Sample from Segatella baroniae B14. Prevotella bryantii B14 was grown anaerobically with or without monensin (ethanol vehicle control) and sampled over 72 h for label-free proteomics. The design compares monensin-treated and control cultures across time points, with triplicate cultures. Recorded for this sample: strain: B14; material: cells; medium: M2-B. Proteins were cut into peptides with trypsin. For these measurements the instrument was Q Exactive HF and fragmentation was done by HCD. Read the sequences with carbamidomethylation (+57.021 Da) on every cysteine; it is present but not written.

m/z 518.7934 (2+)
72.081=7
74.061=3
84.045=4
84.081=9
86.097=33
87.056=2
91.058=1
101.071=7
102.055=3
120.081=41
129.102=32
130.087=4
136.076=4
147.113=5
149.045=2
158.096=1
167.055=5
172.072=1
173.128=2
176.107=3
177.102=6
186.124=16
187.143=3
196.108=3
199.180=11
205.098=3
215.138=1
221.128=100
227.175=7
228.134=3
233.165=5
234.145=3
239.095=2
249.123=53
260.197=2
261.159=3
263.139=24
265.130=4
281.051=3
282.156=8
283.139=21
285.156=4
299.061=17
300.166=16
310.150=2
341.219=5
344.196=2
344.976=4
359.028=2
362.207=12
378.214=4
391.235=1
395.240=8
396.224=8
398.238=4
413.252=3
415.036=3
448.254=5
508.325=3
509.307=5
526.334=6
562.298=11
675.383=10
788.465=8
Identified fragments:
y2: 263.139
y3: 391.235
y4: 448.254
y5: 562.298
y6: 675.383
y7: 788.465
b2: 249.123
b3: 362.207
b3-H2O: 344.196
a1: 74.061
a2: 221.128
internal NG: 172.072
internal GK: 186.124
internal LL-CO: 199.180
internal LL: 227.175
internal LN: 228.134
internal FL-CO: 233.165
internal FL: 261.159
internal LNG: 285.156
internal NGK: 300.166
internal LLN: 341.219
internal LLNG: 398.238
internal LNGK: 413.252
immonium K-NH3: 84.081
immonium L/I: 86.097
immonium N: 87.056
immonium F: 120.081
Candidate: TFLLNGKPF
ID confidence: 99%
Modified residues: none
Calculated monoisotopic mass: 1035.5753 Da
Matched intensity: 66%
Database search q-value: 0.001
Protein: Beta-galactosidase (PBR_0287, D8DV08)
Species: Segatella baroniae
Specificity: one end was not made by the enzyme